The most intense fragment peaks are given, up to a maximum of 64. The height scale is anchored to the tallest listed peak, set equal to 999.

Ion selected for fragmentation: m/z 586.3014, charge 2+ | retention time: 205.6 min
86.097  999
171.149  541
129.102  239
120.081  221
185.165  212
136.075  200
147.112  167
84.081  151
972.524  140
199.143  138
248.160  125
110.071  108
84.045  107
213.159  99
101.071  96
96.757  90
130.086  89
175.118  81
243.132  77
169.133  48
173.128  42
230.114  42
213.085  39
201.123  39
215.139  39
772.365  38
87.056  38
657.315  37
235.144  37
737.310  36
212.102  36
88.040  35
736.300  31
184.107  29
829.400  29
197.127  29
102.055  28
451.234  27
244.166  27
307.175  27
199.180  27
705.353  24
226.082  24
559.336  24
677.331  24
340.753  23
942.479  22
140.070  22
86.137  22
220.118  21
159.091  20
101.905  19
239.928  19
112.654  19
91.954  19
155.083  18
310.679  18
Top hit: QTLATFFDTK (good)
PTMs: none
Calculated mass: 1170.5921 Da
Mass error: -3.3 ppm
Bond coverage: 5 of 9
Source protein: FYVE-type domain-containing protein (TRIADDRAFT_29458, B3S5Y0)
Precursor neutral mass: 1170.588 Da
Annotation: 86.10 imm. L/I | 129.10 y1-H2O | 120.08 imm. F | 147.11 y1 | 84.08 imm. K-NH3 | 248.16 y2 | 84.05 imm. Q-NH3 | 101.07 a1 | 130.09 y1-NH3 | 230.11 b2 | 213.09 b2-NH3 | 657.32 y5 | 212.10 b2-H2O | 88.04 imm. D | 829.40 y7 | 942.48 y8

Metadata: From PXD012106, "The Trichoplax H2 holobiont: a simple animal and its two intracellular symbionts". In terms of species, the sample is from Trichoplax sp. H2. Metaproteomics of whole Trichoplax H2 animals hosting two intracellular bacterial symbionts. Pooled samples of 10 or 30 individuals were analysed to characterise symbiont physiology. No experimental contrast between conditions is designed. Recorded for this sample: material: whole animals. For digestion, trypsin was used. The peptide ions were fragmented by HCD; the mass spectrometer was Q Exactive.